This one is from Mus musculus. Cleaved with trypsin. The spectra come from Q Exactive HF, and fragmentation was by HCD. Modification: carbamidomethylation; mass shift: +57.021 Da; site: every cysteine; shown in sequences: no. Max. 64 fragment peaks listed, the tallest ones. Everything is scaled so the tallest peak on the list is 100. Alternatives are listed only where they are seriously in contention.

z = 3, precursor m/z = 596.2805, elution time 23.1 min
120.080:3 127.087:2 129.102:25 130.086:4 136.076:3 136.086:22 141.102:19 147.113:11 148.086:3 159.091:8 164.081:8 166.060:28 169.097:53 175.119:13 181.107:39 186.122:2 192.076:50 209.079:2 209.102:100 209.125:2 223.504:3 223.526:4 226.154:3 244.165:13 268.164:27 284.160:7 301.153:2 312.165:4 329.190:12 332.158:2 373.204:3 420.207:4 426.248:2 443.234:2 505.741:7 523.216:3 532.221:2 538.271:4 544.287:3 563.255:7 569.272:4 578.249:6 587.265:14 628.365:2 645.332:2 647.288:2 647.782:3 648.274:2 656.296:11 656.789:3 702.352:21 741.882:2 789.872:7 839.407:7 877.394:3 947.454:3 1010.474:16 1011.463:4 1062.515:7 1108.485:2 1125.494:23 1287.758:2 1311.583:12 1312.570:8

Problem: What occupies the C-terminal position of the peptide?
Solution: R (arginine).

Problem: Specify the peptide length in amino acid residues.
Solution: 17 amino acid residues.

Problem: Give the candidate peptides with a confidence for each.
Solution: AHPAVWN(+0.98)GNHGTTNPGR
Confidence: confident

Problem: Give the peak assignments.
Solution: 141.102 [PA-CO internal]; 159.091 [immonium W]; 169.097 [PA internal]; 175.119 [y1+]; 181.107 [a2+]; 209.102 [b2+]; 268.164 [PAV internal]; 312.165 [y3-NH3+]; 329.190 [y3+]; 420.207 [y8++]; 443.234 [y4+]; 505.741 [y10++]; 544.287 [y5+]; 563.255 [y11++]; 569.272 [PAVWN(+0.98) internal]; 645.332 [y6+]; 647.288 [y12-H2O++]; 647.782 [y12-NH3++]; 656.296 [y12++]; 702.352 [y7+]; 789.872 [y15++]; 839.407 [y8+]; 1010.474 [y10+]; 1108.485 [y11-NH3+]; 1125.494 [y11+]; 1311.583 [y12+]

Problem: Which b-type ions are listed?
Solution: b2.

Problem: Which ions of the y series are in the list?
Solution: y1, y3, y4, y5, y6, y7, y8, y10, y11, y12 and y15.

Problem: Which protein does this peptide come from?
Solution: Chromatin remodeling regulator CECR2 (Cecr2, E9Q2Z1), residues 758 to 774.